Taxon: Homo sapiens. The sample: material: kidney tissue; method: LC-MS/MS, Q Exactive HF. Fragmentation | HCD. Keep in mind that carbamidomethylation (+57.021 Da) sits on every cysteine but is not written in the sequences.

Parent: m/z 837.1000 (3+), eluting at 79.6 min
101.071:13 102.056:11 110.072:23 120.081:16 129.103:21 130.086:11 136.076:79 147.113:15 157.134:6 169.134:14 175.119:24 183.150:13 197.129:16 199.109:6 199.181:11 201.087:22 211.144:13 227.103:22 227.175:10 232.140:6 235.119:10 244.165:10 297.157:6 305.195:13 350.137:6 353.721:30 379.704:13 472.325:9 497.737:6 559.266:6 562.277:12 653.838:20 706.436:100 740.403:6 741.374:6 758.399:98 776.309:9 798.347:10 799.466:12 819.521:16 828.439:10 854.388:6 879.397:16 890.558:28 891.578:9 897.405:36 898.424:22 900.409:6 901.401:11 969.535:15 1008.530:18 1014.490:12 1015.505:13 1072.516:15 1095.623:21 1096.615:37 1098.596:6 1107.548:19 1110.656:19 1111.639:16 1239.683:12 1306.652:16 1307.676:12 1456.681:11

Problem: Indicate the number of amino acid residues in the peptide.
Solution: 23 residues in total.

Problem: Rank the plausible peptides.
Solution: (carb)-SGDGVTHTVPIYEGYALPHAILR
ID confidence: very high, 99%

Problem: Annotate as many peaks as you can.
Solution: 175.119 y1 +R | 472.325 y4 +AIL | 305.195 y5^2 +H | 706.436 y6 +P | 353.721 y6^2 | 819.521 y7 +L | 890.558 y8 +A | 1110.656 y10 +GY | 1239.683 y11 +E | 798.347 b8 | 897.405 b9 +V | 497.737 b10^2 +P | 1107.548 b11 +I | 1456.681 b14 +YEG | 879.397 b9-H2O | 350.137 int YEG | 102.056 imm. E | 110.072 imm. H | 136.076 imm. Y

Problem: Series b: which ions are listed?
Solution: b8, b9, b10, b11 and b14.